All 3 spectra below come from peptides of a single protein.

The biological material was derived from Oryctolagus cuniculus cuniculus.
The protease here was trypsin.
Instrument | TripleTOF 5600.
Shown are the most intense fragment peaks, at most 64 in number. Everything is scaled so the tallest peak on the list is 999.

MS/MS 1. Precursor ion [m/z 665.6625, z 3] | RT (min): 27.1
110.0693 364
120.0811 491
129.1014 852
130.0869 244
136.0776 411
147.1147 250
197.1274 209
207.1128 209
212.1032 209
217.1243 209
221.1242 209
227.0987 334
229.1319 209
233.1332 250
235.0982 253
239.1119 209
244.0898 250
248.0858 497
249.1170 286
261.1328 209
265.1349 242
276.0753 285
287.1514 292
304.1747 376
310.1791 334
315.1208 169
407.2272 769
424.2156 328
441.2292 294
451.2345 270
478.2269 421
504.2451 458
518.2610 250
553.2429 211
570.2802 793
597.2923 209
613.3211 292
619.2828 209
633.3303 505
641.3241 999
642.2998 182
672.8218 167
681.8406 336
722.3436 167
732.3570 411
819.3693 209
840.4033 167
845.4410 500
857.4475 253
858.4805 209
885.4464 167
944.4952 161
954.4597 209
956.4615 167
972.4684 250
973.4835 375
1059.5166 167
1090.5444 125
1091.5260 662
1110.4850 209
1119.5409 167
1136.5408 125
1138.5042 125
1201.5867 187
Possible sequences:
* FRHEAPFSFKDPEPYK (almost certain)
Explained peaks:
110.0693,Imm-H
120.0811,Imm-F
130.0869,y1-NH3
136.0776,Imm-Y
147.1147,y1
221.1242,b3²⁺
287.1514,b2-NH3
304.1747,b2
310.1791,y2
407.2272,y3
424.2156,b3-NH3
441.2292,b3
478.2269,b8-NH3²⁺
518.2610,y4-H2O
553.2429,b4-NH3
570.2802,b4
633.3303,y5
641.3241,b5
672.8218,b11-H2O²⁺
681.8406,b11²⁺
857.4475,a7
885.4464,b7
954.4597,b8-H2O
972.4684,b8
1119.5409,b9

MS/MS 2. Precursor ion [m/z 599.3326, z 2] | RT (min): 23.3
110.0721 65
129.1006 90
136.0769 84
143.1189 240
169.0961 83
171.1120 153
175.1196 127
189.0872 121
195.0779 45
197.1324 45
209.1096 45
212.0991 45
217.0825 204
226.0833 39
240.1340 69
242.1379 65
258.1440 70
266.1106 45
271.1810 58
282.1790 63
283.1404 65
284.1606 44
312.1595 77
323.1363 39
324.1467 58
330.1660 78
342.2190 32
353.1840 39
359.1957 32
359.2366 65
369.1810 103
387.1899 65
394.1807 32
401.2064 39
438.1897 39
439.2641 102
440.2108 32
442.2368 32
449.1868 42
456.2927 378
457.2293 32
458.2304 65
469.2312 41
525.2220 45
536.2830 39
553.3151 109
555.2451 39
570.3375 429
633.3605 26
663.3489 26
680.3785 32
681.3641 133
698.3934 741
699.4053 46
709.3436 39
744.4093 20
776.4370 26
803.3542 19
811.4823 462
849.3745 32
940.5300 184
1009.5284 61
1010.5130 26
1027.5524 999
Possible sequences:
* AVSELQNPAIR (almost certain)
Explained peaks:
143.1189,a2
169.0961,internal PA
171.1120,b2
175.1196,y1
189.0872,internal SE-CO
217.0825,internal SE
240.1340,b3-H2O
258.1440,b3
271.1810,y2-NH3
282.1790,internal PAI
283.1404,internal NPA
330.1660,internal SEL
342.2190,y3-NH3
359.2366,y3
369.1810,b4-H2O
387.1899,b4
439.2641,y4-NH3
456.2927,y4
553.3151,y5-NH3
570.3375,y5
681.3641,y6-NH3
698.3934,y6
811.4823,y7
940.5300,y8
1009.5284,y9-H2O
1010.5130,y9-NH3
1027.5524,y9

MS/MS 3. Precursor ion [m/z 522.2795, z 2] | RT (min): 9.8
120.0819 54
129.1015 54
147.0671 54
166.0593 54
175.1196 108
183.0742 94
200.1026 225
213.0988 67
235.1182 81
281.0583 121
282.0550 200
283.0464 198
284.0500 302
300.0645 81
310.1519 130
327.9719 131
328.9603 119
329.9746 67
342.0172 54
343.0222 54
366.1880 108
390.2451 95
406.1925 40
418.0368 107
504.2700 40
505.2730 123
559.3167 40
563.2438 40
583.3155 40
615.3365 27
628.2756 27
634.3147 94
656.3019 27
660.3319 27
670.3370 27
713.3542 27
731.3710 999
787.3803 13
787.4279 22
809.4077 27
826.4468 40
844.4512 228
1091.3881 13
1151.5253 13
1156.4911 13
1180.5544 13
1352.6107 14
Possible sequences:
* AQLPEDSKR (almost certain)
Explained peaks:
175.1196,y1
183.0742,b2-NH3
200.1026,b2
366.1880,y6²⁺
390.2451,y3
505.2730,y4
634.3147,y5
713.3542,y6-H2O
731.3710,y6
826.4468,y7-H2O
844.4512,y7

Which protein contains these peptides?
Dynein axonemal heavy chain 17 (DNAH17, A0A5F9D8M1).